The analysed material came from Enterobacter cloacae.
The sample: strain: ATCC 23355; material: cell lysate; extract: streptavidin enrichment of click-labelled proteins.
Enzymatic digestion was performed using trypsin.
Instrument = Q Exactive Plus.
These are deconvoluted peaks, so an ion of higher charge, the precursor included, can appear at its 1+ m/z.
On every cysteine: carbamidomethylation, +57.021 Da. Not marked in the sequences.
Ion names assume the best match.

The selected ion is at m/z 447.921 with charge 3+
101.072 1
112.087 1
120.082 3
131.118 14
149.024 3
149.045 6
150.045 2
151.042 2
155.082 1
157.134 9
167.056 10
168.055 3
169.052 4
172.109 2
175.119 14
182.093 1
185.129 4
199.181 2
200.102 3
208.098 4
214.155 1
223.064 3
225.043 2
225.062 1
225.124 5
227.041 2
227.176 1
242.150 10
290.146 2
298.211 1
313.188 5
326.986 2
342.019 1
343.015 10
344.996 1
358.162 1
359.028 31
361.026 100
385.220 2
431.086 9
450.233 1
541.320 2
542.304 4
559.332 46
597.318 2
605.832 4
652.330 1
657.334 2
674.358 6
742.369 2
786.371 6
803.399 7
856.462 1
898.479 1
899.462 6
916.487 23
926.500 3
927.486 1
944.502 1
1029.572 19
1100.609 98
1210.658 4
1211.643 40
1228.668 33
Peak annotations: 101.07 is imm Q | 112.09 is imm R-NH3 | 157.13 is internal AI-CO | 172.11 is internal QA-CO | 175.12 is y1 | 185.13 is internal AI | 199.18 is internal II-CO | 200.10 is internal QA | 214.16 is a2 | 225.12 is b2-NH3 | 227.18 is internal II | 242.15 is b2 | 290.15 is y2 | 298.21 is internal AII | 313.19 is b3 | 358.16 is internal IED | 385.22 is internal DIR | 450.23 is y7-NH3²⁺ | 541.32 is y4-H2O | 542.30 is y4-NH3 | 559.33 is y4 | 605.83 is y10-H2O²⁺ | 657.33 is y5-NH3 | 674.36 is y5 | 786.37 is y6-NH3 | 803.40 is y6 | 898.48 is y7-H2O | 899.46 is y7-NH3 | 916.49 is y7 | 1029.57 is y8 | 1100.61 is y9 | 1210.66 is y10-H2O | 1211.64 is y10-NH3 | 1228.67 is y10
ID: IQAIIEDIRDR
Chance of being right: 99%
Modified residues: none
Chemical formula: C57H100N18O19
Explained intensity: 62%
Bond coverage: 9 of 10
Taxon: Enterobacter cloacae